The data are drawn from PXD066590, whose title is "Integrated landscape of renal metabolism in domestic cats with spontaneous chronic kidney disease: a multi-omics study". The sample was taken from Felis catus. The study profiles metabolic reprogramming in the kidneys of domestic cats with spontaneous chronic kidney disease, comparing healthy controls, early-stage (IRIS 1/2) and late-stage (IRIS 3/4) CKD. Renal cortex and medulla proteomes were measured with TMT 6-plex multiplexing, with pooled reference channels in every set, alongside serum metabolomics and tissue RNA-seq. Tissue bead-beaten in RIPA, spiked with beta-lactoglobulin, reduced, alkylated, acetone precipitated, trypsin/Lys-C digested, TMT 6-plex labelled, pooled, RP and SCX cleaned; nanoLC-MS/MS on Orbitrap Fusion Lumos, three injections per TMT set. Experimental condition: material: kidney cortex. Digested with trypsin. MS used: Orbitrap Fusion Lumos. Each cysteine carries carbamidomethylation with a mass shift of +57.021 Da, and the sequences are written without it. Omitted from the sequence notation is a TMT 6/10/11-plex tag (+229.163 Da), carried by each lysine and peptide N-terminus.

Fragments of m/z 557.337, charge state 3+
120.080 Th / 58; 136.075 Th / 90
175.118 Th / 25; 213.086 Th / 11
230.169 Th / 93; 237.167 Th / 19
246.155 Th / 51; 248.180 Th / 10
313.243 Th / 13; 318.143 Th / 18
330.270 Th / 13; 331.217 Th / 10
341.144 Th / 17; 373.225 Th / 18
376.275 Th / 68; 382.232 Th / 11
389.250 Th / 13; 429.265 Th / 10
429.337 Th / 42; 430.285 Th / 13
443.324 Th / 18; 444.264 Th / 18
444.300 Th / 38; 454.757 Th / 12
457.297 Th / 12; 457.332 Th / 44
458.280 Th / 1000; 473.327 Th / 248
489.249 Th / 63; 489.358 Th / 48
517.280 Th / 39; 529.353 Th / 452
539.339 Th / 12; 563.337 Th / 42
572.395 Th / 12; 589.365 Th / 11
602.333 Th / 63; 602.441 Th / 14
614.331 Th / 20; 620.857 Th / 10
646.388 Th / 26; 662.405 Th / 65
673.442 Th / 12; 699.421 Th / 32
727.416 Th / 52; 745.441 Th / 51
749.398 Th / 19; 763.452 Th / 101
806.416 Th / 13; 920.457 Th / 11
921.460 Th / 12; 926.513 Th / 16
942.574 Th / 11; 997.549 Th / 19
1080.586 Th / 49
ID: YGLVTYATVPK - 99%
Share of listed intensity explained: 27%; Backbone bonds with an ion: 8 of 10; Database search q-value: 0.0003; Species: Felis catus; Order taken from the database: Y1-L3
Fragment assignments:
376.28: y1
473.33: y2
237.17: y2++
572.40: y3
673.44: y4
563.34: b3
662.41: b4
763.45: b5
926.51: b6
997.55: b7
745.44: b5-H2O
1080.59: b8-H2O
136.08: Y immonium
230.17: intact tag